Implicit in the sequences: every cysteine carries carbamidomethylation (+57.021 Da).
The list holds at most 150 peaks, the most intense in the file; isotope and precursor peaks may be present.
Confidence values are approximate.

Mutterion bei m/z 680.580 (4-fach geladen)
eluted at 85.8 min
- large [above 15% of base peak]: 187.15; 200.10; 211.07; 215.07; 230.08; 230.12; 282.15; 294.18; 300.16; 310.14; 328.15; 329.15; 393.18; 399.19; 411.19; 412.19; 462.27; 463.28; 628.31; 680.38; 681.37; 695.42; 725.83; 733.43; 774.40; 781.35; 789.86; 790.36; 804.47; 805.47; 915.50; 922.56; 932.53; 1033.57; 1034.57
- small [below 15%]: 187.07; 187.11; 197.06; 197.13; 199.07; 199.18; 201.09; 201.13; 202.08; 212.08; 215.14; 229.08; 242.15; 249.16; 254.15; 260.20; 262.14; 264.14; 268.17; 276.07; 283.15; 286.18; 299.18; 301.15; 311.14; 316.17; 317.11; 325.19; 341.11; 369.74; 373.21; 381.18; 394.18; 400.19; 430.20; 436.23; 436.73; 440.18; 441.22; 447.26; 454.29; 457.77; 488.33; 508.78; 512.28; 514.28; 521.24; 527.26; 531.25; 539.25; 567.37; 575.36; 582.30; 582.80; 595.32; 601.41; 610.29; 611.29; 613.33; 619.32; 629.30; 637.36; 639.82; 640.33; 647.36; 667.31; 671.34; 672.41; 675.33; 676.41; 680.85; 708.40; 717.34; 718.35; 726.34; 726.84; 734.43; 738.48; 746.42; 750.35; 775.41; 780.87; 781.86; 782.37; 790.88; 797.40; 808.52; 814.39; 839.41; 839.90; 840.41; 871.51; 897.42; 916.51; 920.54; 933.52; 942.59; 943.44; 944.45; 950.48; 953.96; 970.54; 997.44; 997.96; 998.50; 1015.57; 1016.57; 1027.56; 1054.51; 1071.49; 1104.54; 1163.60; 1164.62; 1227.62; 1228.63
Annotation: [(262.14, "y2"), (447.26, "y4"), (619.32, "y6"), (782.37, "y7"), (950.48, "y9"), (1163.60, "y11"), (582.30, "y11^2+"), (639.82, "y12^2+"), (725.83, "y14^2+"), (789.86, "y15^2+"), (839.41, "y16^2+"), (997.44, "y19^2+"), (1104.54, "y21^2+"), (215.07, "b2"), (328.15, "b3"), (399.19, "b4"), (512.28, "b5"), (613.33, "b6"), (373.21, "y3-NH3"), (187.11, "y3-NH3^2+"), (301.15, "y6-H2O^2+"), (717.34, "y14-NH3^2+"), (780.87, "y15-H2O^2+"), (781.35, "y15-NH3^2+"), (197.06, "b2-H2O"), (310.14, "b3-H2O"), (381.18, "b4-H2O"), (595.32, "b6-H2O"), (708.40, "b7-H2O"), (187.07, "a2"), (300.16, "a3"), (230.08, "internal-GDG"), (242.15, "internal-GLA"), (268.17, "internal-ALT-H2O"), (286.18, "internal-ALT"), (317.11, "internal-SND"), (329.15, "internal-NDV"), (430.20, "internal-LSND"), (400.19, "b4 isotope"), (582.80, "y11^2+ isotope"), (640.33, "y12^2+ isotope"), (781.86, "y15-NH3^2+ isotope"), (790.36, "y15^2+ isotope"), (839.90, "y16^2+ isotope"), (840.41, "y16^2+ 2nd isotope")]
Sequences that fit:
#1 (+42.01)-DGLALTLSNDVQGDDGRPAYGDGKDK (likely, 70%)

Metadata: The sample analysed here came from Bombyx mori. Sample conditions: material: whole animal; time: egg, freshly laid (white); stage: egg. The digesting enzyme was trypsin. Data were collected with HCD fragmentation on Orbitrap Exploris 480.